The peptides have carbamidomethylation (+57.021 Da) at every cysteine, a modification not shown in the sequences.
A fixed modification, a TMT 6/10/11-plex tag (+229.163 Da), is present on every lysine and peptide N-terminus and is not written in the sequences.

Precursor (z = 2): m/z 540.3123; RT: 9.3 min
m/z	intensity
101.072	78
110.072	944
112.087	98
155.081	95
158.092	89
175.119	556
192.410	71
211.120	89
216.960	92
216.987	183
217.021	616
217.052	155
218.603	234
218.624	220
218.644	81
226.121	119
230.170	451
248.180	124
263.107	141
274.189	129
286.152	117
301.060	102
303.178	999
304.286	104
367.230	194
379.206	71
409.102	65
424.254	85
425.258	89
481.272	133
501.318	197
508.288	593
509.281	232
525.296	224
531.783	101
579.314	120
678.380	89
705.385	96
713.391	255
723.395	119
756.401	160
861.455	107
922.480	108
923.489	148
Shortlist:
- HPDVVQR (0.95)
Modifications: only the fixed ones | Molecular formula: C44[13C]4H79N14[15N]O13 | Monoisotopic mass: 1078.6086 Da | Precursor error: +1.3 ppm | Matched intensity: 46% | Protein's organism: Rattus norvegicus | Stretches of unproven order: P2-D3
Peak assignments: 101.072 imm Q, 110.072 imm H, 112.087 imm R-NH3, 158.092 y1-NH3, 175.119 y1, 230.170 tag ion, 286.152 y2-NH3, 303.178 y2, 367.230 b1, 501.318 y4, 579.314 b3, 678.380 b4, 713.391 y6

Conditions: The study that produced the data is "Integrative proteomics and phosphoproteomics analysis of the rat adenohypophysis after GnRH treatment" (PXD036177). The sample was sourced from Rattus norvegicus. Adenohypophysis lysed in 8 M urea, reduced, alkylated, trypsin digested, TMT labelled, high-pH reverse-phase fractionated, IMAC phosphopeptide enrichment; EASY-nLC 1200 nanoLC coupled to Q Exactive HF-X, DDA, MaxQuant. The sample: material: adenohypophysis; multiplexed conditions: negative control and GnRH (gonadorelin) treated. The proteins had been digested by trypsin. Acquired with HCD fragmentation.